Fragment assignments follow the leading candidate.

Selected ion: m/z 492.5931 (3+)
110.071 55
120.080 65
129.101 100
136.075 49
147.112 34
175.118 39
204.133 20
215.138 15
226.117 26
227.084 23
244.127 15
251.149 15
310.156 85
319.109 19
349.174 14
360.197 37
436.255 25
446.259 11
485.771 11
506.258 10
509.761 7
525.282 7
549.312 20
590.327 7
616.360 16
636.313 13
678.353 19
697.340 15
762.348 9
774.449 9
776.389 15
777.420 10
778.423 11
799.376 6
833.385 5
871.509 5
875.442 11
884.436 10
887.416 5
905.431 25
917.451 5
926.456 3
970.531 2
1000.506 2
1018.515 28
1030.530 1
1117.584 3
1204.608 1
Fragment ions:
* 129.101 = y1-H2O
* 147.112 = y1
* 1018.515 = y8
* 905.431 = y7
* 776.389 = y6
* 215.138 = b2
* 509.761 = y8++
* 590.327 = y4
* 887.416 = y7-H2O
* 1117.584 = y9
* 1000.506 = y8-H2O
* 1204.608 = y10
Proposed sequence: LTGSVLEDAWKEK
ID confidence: 0.99
PTMs: none; Formula: C66H106N16O22; Precursor mass error: -6.3 ppm; Matched intensity: 26%; Organism: Homo sapiens; Order not shown by the fragments: L1-T2, D8-A9, W10-E12

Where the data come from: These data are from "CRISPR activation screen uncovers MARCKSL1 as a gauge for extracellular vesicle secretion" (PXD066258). In terms of species, the sample is from Homo sapiens. Proteolytic enzyme: trypsin. How were the ions fragmented? By HCD.